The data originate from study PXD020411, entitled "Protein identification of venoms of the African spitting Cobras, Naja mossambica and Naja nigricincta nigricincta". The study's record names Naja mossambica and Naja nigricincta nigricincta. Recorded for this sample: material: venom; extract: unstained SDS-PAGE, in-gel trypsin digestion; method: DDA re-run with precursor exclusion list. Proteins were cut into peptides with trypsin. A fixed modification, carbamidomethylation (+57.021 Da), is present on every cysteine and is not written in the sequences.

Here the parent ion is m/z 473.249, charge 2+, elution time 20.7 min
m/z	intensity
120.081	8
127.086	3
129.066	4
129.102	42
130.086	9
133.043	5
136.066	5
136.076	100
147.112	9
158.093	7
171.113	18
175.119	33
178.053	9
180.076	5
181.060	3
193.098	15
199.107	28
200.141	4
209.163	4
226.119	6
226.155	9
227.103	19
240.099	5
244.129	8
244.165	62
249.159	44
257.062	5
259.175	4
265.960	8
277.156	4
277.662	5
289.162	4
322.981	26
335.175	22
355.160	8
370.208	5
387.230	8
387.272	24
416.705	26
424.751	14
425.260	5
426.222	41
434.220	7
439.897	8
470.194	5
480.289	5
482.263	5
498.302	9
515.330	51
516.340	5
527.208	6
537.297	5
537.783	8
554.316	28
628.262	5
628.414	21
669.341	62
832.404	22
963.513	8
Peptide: LYDKHNR (near certain)
PTMs: none
Theoretical neutral mass: 944.4828 Da
Cleavages seen: 6 of 6
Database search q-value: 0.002
From protein: Endonuclease domain-containing 1 protein (A0A8C6X9A7)
Protein positions: 63-69
Specificity: one end was not made by the enzyme
Interpreted peaks: 136.076 imm(Y), 158.093 y1-NH3, 175.119 y1, 244.129 internal-DK, 249.159 a2, 277.156 b2, 277.662 y4^2, 289.162 y2, 335.175 y5^2, 416.705 y6^2, 426.222 y3, 537.297 y4-NH3, 554.316 y4, 669.341 y5, 832.404 y6